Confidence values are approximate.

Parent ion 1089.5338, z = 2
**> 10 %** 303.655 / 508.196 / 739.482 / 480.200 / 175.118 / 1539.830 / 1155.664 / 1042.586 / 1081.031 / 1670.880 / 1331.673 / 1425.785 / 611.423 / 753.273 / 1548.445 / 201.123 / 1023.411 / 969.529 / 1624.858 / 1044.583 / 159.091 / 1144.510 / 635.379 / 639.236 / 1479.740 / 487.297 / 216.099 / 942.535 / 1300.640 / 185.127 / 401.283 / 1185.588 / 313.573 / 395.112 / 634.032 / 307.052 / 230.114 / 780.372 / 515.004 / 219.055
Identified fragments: y1 +R 175.12 | y3 +LL 401.28 | y5 +PI 611.42 | y6 +Q 739.48 | y9 +TSD 1042.59 | y10 +I 1155.66 | y13 +GNV 1425.79 | y14 +N 1539.83 | y15 +M 1670.88 | b4 508.20 | b5 +M 639.24 | b6 +N 753.27 | b9 +GNV 1023.41 | a4 480.20 | prec-NH3 2+ 1081.03
Best match: C(+57.02)N(-17.03)LHMNGNVITSDQPILLR
Confidence in the match: likely

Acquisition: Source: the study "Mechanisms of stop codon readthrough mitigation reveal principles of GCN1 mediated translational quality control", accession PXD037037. The study's record names Caenorhabditis elegans and Homo sapiens. Digestion enzyme: trypsin. The measurements used Q Exactive HF as the mass spectrometer and HCD for fragmentation.